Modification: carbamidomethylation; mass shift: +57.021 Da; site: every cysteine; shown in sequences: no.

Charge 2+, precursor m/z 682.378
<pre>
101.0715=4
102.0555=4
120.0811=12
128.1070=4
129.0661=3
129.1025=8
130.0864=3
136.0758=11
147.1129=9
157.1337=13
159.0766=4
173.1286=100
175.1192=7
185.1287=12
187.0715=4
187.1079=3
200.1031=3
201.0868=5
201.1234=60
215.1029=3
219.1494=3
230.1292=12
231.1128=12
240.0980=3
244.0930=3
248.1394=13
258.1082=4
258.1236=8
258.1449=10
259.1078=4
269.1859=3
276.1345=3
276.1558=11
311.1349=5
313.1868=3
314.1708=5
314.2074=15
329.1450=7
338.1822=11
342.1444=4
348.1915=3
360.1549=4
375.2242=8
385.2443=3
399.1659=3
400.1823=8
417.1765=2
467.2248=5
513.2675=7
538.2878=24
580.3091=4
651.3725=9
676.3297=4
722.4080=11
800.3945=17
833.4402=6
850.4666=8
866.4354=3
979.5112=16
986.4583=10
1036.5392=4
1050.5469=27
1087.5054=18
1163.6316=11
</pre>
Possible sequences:
- SIIAEQAIYVEK | 99%
Modified residues: none
Elemental formula: C62H102N14O20
Theoretical neutral mass: 1362.7395 Da
Bond coverage: 10 of 11
Observed mass: 1362.741 Da
Order not fixed by the main ion series: S1-I2
Identified fragments:
101.07: imm Q
102.06: imm E
129.10: y1-H2O
130.09: y1-NH3
136.08: imm Y
147.11: y1
157.13: IA-CO internal
173.13: a2
185.13: IA internal
200.10: QA internal
201.09: AE internal
201.12: b2
240.10: EQ-H2O internal
258.11: EQ internal
258.14: y2-H2O
276.16: y2
311.13: AEQ-H2O internal
313.19: QAI internal
314.17: IAE internal
314.21: b3
329.15: AEQ internal
348.19: AIY internal
375.22: y3
385.24: b4
400.18: AEQA internal
538.29: y4
651.37: y5
722.41: y6
833.44: y7-NH3
850.47: y7
979.51: y8
1050.55: y9
1163.63: y10
Looks chimeric with: QFTGEGYLEYR, 2+, precursor 681.82. Ions: y1 175.12, b2 276.13, y2 338.18, y3 467.22, y4 580.31, y6 800.39, y8 986.46, y9 1087.51

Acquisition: Digestion was done with trypsin. MS instrument: Q Exactive.